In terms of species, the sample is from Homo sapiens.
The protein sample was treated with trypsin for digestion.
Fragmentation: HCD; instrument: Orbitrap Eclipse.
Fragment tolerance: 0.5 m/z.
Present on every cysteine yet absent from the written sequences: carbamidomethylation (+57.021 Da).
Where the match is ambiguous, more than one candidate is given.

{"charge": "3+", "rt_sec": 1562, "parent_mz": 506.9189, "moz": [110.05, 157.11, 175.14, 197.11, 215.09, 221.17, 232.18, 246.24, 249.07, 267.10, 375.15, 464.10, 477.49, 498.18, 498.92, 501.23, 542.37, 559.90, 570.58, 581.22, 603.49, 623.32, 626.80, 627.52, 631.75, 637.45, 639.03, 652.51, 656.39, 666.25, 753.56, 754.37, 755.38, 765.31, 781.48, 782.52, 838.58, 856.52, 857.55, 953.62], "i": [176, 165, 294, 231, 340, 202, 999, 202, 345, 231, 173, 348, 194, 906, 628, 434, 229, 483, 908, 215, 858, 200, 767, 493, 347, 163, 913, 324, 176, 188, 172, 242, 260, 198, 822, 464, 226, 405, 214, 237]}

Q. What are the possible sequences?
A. {"ELASTERELDEAR": "99%"}

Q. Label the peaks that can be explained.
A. {"y1-18": 157.11, "y1": 175.14, "a2": 215.09, "y2": 246.24, "y3": 375.15, "y12(3+)": 464.10, "precursor-18(3+)": 501.23, "y9(2+)": 559.90, "y5": 603.49, "b11(2+)": 637.45, "y11(2+)": 639.03}

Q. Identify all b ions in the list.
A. b11.